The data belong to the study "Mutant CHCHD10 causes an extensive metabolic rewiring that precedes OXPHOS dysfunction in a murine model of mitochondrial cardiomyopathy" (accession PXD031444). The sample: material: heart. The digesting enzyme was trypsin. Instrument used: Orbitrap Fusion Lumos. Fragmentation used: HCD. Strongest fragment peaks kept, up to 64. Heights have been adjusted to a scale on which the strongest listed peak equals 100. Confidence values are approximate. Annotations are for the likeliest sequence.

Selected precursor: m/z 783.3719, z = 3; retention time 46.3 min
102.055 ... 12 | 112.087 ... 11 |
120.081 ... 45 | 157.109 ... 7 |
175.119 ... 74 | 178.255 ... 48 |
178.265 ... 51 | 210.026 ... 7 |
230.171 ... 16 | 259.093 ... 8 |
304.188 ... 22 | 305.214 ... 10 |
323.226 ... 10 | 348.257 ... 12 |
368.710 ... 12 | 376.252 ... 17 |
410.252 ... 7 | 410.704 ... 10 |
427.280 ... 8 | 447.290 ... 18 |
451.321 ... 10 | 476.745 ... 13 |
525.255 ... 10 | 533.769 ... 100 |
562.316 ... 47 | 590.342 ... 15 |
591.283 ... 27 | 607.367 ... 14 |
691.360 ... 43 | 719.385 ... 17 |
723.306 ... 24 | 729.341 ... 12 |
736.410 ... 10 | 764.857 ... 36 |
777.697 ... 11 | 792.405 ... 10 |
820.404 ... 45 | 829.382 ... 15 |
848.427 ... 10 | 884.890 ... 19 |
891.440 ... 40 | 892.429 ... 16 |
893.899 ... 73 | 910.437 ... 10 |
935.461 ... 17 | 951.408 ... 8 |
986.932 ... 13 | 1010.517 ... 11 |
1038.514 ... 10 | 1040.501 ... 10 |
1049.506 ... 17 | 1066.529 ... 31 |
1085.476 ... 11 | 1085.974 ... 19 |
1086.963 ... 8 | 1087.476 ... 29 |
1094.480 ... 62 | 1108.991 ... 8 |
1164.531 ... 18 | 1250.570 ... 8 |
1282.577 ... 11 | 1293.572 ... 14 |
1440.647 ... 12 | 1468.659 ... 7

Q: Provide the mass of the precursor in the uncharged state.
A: 2347.094 Da, i.e. (m/z − 1.00728) × 3.

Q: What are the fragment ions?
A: 175.119 [y1 +R] | 607.367 [y4 +YIR] | 304.188 [y4++] | 736.410 [y5 +E] | 368.710 [y5++] | 476.745 [y7++ +SE] | 1066.529 [y8 +N] | 533.769 [y8++] | 591.283 [y9++ +D] | 729.341 [y11++ +FE] | 764.857 [y12++ +A] | 829.382 [y13++ +E] | 893.899 [y14++ +E] | 951.408 [y15++ +D] | 986.932 [y16++ +A] | 376.252 [b1 +[TMTpro]-A] | 447.290 [b2 +A] | 562.316 [b3 +D] | 691.360 [b4 +E] | 820.404 [b5 +E] | 891.440 [b6 +A] | 1038.514 [b7 +F] | 1282.577 [b9 +ED] | 157.109 [y1-H2O] | 427.280 [y3-NH3] | 590.342 [y4-NH3] | 719.385 [y5-NH3] | 848.427 [y6-NH3] | 935.461 [y7-NH3] | 1049.506 [y8-NH3] | 525.255 [y8-NH3++] | 1164.531 [y9-NH3] | 1293.572 [y10-NH3] | 1440.647 [y11-NH3] | 884.890 [y14-H2O++] | 348.257 [a1] | 792.405 [a5] | 1010.517 [a7] | 777.697 [p-NH3+++] | 259.093 [internal-EE] | 102.055 [imm(E)] | 112.087 [imm(R-NH3)] | 120.081 [imm(F)] | 305.214 [whole tag]

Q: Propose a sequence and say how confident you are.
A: [TMTpro]-AADEEAFEDNSEEYIRR
Conf.: high, 99%
Not ruled out: none close

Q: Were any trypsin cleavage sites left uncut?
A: 1 skipped, after R16.